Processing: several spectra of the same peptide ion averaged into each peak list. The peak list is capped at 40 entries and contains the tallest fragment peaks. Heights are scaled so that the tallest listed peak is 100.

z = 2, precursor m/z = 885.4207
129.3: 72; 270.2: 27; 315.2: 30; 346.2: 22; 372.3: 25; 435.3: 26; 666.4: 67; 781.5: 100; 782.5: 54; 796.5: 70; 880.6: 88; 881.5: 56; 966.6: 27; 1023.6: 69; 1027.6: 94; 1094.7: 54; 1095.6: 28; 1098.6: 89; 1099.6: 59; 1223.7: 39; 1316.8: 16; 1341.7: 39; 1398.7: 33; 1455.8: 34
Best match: VAGSGGGGEAFVDTFVDGK
Confidence: 0.90
Alternative assignments: -
Elemental formula: C77H116N20O28
Theoretical neutral mass: 1768.8268 Da
Intensity explained: 63%
Order not fixed by the main ion series: V1-S4, G7-E9, T14-K19
Peak identities: b4 = 315.2, b5 = 372.3, y6 = 666.4, y7 = 781.5, y7 iso1 = 782.5, y8 = 880.6, y8 iso1 = 881.5, y9 = 1027.6, y10 = 1098.6, y10 iso1 = 1099.6, y13 = 1341.7, y14 = 1398.7, y15 = 1455.8

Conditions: The sample material stems from Zea mays. For these spectra the fragmentation method was HCD. The fragment scans are low resolution (about ±0.5 m/z).